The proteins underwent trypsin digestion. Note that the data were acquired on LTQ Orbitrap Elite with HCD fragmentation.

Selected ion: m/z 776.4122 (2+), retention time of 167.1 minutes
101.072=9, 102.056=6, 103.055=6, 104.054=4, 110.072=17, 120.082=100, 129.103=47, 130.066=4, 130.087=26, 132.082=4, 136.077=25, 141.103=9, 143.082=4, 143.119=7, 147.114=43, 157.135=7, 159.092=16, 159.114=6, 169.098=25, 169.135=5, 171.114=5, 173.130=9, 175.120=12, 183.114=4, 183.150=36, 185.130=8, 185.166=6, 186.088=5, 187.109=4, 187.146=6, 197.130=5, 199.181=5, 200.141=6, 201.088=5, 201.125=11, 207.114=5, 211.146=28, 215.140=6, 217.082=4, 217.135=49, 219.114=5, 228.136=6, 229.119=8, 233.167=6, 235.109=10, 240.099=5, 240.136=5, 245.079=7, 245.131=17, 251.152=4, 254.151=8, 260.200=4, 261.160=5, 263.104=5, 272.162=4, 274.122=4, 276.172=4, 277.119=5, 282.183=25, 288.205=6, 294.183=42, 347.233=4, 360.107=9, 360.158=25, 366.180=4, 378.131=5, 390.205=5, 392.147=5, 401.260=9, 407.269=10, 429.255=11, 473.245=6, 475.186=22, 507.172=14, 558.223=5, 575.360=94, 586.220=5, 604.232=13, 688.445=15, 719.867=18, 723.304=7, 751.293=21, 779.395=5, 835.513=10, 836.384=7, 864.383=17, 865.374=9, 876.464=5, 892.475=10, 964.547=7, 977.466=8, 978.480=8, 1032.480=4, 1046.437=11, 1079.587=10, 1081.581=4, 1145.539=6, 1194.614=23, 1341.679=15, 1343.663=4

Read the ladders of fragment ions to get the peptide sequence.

Neutral precursor mass: 1550.810 Da, from m/z 776.4122 at charge 2+.

y ladder (C-terminus first), start = water + proton (19.018):
y1 147.114: +128.096 = K
y2 294.183: +147.069 = F
y3 407.269: +113.086 = L/I
y5 575.360: +168.091 = a gap that may be A + P (this step gives no order)
y6 688.445: +113.085 = L/I
y7 835.513: +147.068 = F
y8 964.547: +129.034 = E
y9 1079.587: +115.040 = D
y10 1194.614: +115.027 = D
y11 1341.679: +147.065 = F
Delta mass, final y ion to intact peptide (MH+): 210.14 = a gap that may be L/I + P (this step gives no order)

Here is the b series, read from the N-terminus and starting from a proton (1.007):
b2 211.146: +210.139 = a gap that may be L/I + P (this step gives no order)
b4 473.245: +262.099 = a gap that may be D + F, or M + M (this step gives no order)
b? 864.383: +391.138 = a stretch of undetermined residues
b? 977.466: +113.083 = L/I

Result: [210.139 Da]FDDEFL[168.091 Da]LFK, incomplete where a mass is shown. Any L could be I.

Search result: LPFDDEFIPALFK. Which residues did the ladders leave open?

LP weighs 210.137, for the gap of 210.139.
PA weighs 168.090, for the gap of 168.091.
Peptide mass: 1550.802 Da (calculated).

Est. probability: 99%
Peak labels: Imm-E at 102.056; Imm-F at 120.082; y1-H2O at 129.103; y1-NH3 at 130.087; int PA-CO at 141.103; y1 at 147.114; int AL-CO at 157.135; int PA at 169.098; a2 at 183.150; int AL at 185.130; b2 at 211.146; int DE-CO at 217.082; int PF-CO at 217.135; int FI-CO at 233.167; int FD-CO at 235.109; int DE at 245.079; int PF at 245.131; int FI at 261.160; int FD at 263.104; y2-H2O at 276.172; int EF at 277.119; int IPA at 282.183; y2 at 294.183; int DDE at 360.107; int PFD at 360.158; int FDD at 378.131; int EFI at 390.205; int DEF at 392.147; y3 at 407.269; int FIPA at 429.255; b4 at 473.245; int PFDD at 475.186; int FDDE at 507.172; y5 at 575.360; int PFDDE at 604.232; y6 at 688.445; y12++ at 719.867; y7 at 835.513; a7 at 836.384; b7 at 864.383; y8 at 964.547; b8 at 977.466; y9 at 1079.587; y10 at 1194.614; y11 at 1341.679